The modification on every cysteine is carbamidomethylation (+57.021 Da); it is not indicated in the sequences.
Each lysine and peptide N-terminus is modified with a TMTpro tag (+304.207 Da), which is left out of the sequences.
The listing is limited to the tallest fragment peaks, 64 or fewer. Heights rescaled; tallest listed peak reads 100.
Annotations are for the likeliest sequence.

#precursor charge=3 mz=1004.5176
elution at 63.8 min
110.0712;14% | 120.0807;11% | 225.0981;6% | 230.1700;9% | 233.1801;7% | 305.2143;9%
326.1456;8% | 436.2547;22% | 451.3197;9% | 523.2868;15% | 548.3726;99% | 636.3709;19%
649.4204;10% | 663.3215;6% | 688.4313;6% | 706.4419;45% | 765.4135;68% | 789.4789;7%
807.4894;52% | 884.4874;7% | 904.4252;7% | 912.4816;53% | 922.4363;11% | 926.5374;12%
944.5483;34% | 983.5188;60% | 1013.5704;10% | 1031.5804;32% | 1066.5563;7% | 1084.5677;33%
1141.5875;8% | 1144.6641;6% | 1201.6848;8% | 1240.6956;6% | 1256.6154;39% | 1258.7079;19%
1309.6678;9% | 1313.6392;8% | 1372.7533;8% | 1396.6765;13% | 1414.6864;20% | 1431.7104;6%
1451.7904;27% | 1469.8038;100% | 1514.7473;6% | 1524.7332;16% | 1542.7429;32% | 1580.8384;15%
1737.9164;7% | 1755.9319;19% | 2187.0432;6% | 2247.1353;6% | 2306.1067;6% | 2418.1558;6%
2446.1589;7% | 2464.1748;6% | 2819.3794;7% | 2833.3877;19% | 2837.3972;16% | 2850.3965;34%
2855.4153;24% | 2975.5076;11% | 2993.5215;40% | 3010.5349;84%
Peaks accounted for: 110.07 -> H immonium, 120.08 -> F immonium, 225.10 -> internal-SH, 305.21 -> whole tag, 326.15 -> internal-SHT, 436.25 -> b1, 451.32 -> y1, 523.29 -> b2, 548.37 -> y2, 636.37 -> b3, 649.42 -> y3, 688.43 -> y4-H2O, 706.44 -> y4, 765.41 -> b4, 789.48 -> y5-H2O, 807.49 -> y5, 884.49 -> a5, 912.48 -> b5, 926.54 -> y6-H2O, 944.55 -> y6, 983.52 -> b6, 1013.57 -> y7-H2O, 1031.58 -> y7, 1066.56 -> b7-H2O, 1084.57 -> b7, 1141.59 -> b8, 1144.66 -> y8, 1201.68 -> y9, 1240.70 -> y10-H2O, 1256.62 -> b9, 1258.71 -> y10, 1313.64 -> b10, 1372.75 -> y11, 1396.68 -> b11-H2O, 1414.69 -> b11, 1451.79 -> y12-H2O, 1469.80 -> y12, 1514.75 -> a12, 1524.73 -> b12-H2O, 1542.74 -> b12, 1580.84 -> y13-NH3, 1737.92 -> y15-H2O, 1755.93 -> y15, 2187.04 -> b19-H2O, 2247.14 -> y20, 2306.11 -> b20, 2446.16 -> b22-H2O, 2464.17 -> b22
Interpretation: MSLEFATGDGTQPNGGLSHTGTPK - firm, 99%
Chemical formula: C117[13C]14H209N31[15N]4O43S
Calculated mass: 3010.5315 Da
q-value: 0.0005
Taxon: Rattus norvegicus
Precursor neutral mass: 3010.531 Da

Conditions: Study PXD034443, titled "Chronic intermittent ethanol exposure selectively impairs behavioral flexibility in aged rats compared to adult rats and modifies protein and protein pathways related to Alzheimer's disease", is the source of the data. The biological source of the sample is Rattus norvegicus. enzyme=trypsin. Spectra from Q Exactive HF.